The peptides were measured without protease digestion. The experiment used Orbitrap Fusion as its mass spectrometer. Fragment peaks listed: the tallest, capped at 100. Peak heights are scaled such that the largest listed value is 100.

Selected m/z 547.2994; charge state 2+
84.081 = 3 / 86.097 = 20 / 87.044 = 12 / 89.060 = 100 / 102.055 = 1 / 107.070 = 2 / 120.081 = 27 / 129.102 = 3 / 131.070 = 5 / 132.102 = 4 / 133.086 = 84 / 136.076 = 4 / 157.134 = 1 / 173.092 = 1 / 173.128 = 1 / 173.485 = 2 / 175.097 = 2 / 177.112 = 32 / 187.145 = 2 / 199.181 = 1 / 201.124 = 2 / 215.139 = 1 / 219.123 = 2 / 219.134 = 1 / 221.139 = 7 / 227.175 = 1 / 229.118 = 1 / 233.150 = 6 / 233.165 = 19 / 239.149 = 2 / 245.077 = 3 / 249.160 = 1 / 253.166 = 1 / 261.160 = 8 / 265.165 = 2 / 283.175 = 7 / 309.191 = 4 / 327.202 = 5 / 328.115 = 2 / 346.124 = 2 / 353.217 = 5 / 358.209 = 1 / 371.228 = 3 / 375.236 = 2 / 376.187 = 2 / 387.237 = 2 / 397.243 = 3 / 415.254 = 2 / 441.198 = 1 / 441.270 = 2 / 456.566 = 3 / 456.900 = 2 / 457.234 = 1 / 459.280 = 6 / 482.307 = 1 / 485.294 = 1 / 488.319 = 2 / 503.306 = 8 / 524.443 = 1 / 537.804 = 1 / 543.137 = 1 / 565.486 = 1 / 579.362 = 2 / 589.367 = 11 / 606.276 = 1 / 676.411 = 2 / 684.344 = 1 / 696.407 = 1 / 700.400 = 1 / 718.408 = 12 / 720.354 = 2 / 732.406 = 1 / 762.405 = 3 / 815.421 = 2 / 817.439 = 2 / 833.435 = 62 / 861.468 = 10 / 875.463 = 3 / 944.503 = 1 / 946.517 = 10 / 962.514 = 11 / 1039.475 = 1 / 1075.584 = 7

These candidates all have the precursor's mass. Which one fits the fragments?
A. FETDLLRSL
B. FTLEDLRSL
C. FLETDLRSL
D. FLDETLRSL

(D)
For the b and y ions, the match counts are 7 for A, 7 for B, 9 for C and 12 for D.

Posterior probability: 99%
Marked peaks: {"y1": 132.102, "y2": 219.134, "y3": 375.236, "y4": 488.319, "y5": 589.367, "y6": 718.408, "y7": 833.435, "y8": 946.517, "b2": 261.160, "b3": 376.187, "b5": 606.276, "b7": 875.463, "y2-18": 201.124, "y3-17": 358.209, "y6-18": 700.400, "y7-18": 815.421, "a2": 233.165, "int(DET-18)": 328.115, "int(DET)": 346.124, "immonium L/I": 86.097, "immonium E": 102.055, "immonium F": 120.081}